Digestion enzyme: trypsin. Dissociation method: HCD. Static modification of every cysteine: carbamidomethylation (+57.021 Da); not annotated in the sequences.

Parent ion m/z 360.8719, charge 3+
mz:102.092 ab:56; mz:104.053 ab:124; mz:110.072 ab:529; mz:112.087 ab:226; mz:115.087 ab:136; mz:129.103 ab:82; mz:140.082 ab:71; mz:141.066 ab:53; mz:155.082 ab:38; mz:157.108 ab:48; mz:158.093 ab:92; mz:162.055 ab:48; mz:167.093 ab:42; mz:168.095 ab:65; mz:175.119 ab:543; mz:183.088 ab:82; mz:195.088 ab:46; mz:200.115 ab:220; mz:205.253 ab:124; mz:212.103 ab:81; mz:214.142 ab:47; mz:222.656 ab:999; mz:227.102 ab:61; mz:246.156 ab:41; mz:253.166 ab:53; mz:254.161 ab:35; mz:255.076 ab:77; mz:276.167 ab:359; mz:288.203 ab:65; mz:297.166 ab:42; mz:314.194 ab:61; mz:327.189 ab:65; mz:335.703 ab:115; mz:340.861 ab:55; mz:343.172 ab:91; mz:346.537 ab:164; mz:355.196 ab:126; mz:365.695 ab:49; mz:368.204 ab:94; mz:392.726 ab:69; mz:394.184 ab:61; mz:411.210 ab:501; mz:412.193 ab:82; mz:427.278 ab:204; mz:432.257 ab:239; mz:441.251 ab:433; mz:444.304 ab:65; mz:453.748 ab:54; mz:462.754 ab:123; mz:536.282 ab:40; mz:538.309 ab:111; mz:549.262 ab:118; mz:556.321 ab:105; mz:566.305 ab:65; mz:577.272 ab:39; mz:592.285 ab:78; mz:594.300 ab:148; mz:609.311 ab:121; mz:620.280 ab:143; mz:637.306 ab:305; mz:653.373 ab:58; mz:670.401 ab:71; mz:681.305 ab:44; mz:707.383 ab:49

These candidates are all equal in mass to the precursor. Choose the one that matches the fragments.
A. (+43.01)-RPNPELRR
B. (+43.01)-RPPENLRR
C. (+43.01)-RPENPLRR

Choose A, (+43.01)-RPNPELRR. Matched b and y ion counts: 12 for A, 9 for B and 9 for C.

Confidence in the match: confident, 98%
Peak identities:
y1	175.12
y3	444.30
y3++	222.66
y5	670.40
y5++	335.70
y6++	392.73
y7++	441.25
b1	200.12
b2	297.17
b3	411.21
b5	637.31
b7++	453.75
y1-H2O	157.11
y1-NH3	158.09
y2-NH3	314.19
y3-NH3	427.28
y3-NH3++	214.14
y4-NH3	556.32
y5-NH3	653.37
y5-NH3++	327.19
b2-H2O++	140.08
b3-NH3	394.18
b5-NH3	620.28
a5	609.31
p-NH3+++	355.20
PN internal	212.10
PE internal	227.10
PNPELR internal	707.38
imm(R-NH3)	112.09